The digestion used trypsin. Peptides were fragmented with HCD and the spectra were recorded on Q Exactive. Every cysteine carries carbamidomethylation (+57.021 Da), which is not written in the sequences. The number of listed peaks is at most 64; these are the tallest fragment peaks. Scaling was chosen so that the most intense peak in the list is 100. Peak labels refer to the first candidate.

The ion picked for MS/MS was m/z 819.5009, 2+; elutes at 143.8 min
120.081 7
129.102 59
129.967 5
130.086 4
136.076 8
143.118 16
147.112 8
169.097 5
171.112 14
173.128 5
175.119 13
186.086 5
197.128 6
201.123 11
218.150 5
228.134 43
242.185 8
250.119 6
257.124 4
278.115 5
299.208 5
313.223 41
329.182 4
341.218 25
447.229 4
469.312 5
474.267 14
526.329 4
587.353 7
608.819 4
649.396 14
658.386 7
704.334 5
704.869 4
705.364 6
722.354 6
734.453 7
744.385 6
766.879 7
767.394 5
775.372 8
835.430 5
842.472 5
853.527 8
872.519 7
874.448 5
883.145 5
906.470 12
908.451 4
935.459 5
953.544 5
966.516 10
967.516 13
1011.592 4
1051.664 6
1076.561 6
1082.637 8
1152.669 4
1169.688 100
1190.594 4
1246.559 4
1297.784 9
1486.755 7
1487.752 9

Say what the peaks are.
y(1) (147.112), y(2) (218.150), y(5) (474.267), y(6) (587.353), y(7) (658.386), y(9) (872.519), y(12) (1169.688), y(13) (1297.784), y(13) 2+ (649.396), y(15) 2+ (734.453), b(2) (171.112), b(3) (228.134), b(4) (341.218), b(5) (469.312), b(11) 2+ (526.329), y(1)-H2O (129.102), y(1)-NH3 (130.086), y(2)-NH3 (201.123), y(3)-NH3 (329.182), y(12)-NH3 (1152.669), a(2) (143.118), a(4) (313.223), int. LK (242.185), int. GAQ (257.124), int. GLK (299.208)

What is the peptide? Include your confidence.
AVGLKPSLTLAIGAQAK 0.99

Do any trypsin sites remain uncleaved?
Missed cleavages: none.

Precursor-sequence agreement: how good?
Compared with the calculated m/z (819.5011), the error amounts to -0.2 ppm.